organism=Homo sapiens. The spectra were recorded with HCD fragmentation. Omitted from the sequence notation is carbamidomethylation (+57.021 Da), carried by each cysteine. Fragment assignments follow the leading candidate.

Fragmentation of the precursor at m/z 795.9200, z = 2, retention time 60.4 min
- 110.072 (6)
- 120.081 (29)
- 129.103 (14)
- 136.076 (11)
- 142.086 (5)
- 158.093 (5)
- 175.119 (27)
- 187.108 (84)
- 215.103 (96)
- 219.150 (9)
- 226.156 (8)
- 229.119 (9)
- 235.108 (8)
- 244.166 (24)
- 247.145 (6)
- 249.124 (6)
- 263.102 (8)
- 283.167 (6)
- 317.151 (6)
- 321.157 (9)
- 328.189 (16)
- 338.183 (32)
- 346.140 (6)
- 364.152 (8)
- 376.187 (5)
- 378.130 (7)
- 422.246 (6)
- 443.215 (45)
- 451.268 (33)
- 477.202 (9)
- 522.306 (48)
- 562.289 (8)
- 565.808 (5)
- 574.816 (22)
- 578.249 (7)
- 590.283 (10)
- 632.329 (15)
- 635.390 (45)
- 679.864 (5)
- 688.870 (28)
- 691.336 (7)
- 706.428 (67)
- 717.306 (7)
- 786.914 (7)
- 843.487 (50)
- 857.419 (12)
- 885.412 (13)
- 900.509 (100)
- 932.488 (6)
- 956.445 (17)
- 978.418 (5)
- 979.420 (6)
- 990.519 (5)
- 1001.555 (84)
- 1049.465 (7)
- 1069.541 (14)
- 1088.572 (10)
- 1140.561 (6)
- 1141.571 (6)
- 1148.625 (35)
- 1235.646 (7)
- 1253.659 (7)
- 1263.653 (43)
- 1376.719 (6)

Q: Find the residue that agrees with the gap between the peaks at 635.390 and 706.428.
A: Measured gap 71.038 versus residue mass 71.037: a match to alanine (A).

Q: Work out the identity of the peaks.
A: 175.119 [y1 +R]; 338.183 [y2 +Y]; 451.268 [y3 +L]; 522.306 [y4 +A]; 635.390 [y5 +L]; 706.428 [y6 +A]; 843.487 [y7 +H]; 422.246 [y7^2]; 900.509 [y8 +G]; 1001.555 [y9 +T]; 1148.625 [y10 +F]; 574.816 [y10^2]; 1263.653 [y11 +D]; 632.329 [y11^2]; 688.870 [y12^2 +I]; 215.103 [b2 +DV]; 328.189 [b3 +I]; 443.215 [b4 +D]; 590.283 [b5 +F]; 691.336 [b6 +T]; 885.412 [b8 +GH]; 956.445 [b9 +A]; 1069.541 [b10 +L]; 1253.659 [b12 +AL]; 158.093 [y1-NH3]; 321.157 [y2-NH3]; 565.808 [y10-H2O^2]; 679.864 [y12-H2O^2]; 1235.646 [b12-H2O]; 187.108 [a2]; 562.289 [a5]; 857.419 [a8]; 786.914 [prec-H2O^2]; 229.119 [int. ID]; 235.108 [int. DF-CO]; 249.124 [int. FT]; 263.102 [int. DF]; 346.140 [int. DFT-H2O]; 364.152 [int. DFT]; 376.187 [int. IDF]; 110.072 [immonium H]; 120.081 [immonium F]; 136.076 [immonium Y]

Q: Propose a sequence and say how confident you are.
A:
  DVIDFTGHALALYR, probability 0.99